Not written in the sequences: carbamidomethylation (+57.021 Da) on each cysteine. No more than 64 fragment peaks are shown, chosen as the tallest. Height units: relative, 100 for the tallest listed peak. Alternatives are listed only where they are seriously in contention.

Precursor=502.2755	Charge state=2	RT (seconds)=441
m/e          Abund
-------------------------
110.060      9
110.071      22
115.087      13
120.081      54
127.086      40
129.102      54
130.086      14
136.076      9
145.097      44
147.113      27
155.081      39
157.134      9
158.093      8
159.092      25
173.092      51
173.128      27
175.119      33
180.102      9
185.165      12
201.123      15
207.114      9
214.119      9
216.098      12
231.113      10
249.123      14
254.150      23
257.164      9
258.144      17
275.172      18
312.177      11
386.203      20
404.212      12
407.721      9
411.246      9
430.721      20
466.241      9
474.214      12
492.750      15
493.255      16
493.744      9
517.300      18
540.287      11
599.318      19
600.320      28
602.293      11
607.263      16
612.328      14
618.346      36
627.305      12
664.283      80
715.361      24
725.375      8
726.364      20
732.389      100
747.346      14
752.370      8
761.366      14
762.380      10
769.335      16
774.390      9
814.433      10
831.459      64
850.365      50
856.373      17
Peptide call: ATVNTLEQK (firm)
Modifications: none
Chemical formula: C42H74N12O16
Bonds covered: 7 of 8
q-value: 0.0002
Order not shown by the fragments: A1-T2
Interpreted peaks: {"y(1)-H2O": 129.102, "y(1)-NH3": 130.086, "a(2)": 145.097, "y(1)": 147.113, "b(2)-H2O": 155.081, "b(2)": 173.092, "b(3)-H2O": 254.150, "y(2)-NH3": 258.144, "y(2)": 275.172, "b(4)": 386.203, "y(3)": 404.212, "y(7)-NH3^2+": 407.721, "y(4)": 517.300, "y(5)": 618.346, "y(6)-NH3": 715.361, "y(6)": 732.389, "y(7)-NH3": 814.433, "y(7)": 831.459}

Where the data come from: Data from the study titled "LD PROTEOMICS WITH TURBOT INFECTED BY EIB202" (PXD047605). Source organism: Scophthalmus maximus. The protease used was trypsin. Recorded with HCD fragmentation (instrument: Q Exactive HF).